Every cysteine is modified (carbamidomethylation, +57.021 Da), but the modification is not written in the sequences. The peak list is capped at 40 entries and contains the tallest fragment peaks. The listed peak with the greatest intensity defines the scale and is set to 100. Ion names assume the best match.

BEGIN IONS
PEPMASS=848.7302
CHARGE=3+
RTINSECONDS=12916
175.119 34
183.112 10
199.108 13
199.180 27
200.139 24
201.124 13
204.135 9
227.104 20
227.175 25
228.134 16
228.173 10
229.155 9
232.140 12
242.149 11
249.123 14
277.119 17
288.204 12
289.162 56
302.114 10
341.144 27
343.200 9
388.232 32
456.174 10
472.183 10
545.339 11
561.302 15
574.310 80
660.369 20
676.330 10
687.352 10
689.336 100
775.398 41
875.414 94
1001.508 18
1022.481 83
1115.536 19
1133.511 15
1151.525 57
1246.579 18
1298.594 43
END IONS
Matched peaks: 175.119 y1, 232.140 y2, 289.162 y3, 388.232 y4, 574.310 y5, 689.336 y6, 875.414 y7, 1022.481 y8, 1151.525 y9, 1298.594 y10, 228.173 b2, 343.200 b3, 660.369 b6, 775.398 b7, 1115.536 b10, 1246.579 b11, 1133.511 y9-H2O, 199.108 internal PE-CO, 227.104 internal PE, 249.123 internal FE-CO, 277.119 internal FE, 302.114 internal WD, 341.144 internal PEN, 456.174 internal DPEN, 472.183 internal PENM
Top candidate: VKDFGIDPENMFEFWDWVGGR, high
Elemental formula: C119H162N28O33S; Source protein: Glucose-6-phosphate isomerase (GPI, H0ZH17); Location: 493-513; Species: Taeniopygia guttata; Measured neutral mass: 2543.169 Da; Stretches of unproven order: V1-K2, F4-I6, P8-N10

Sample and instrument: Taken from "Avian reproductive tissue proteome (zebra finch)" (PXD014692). The analysed material came from Taeniopygia guttata. Sample details: run type: fraction series; extract: RIPA buffer protein extract, SDS-PAGE in-gel tryptic digest. Cleaved with trypsin. The peptide ions were fragmented by HCD; the mass spectrometer was Q Exactive.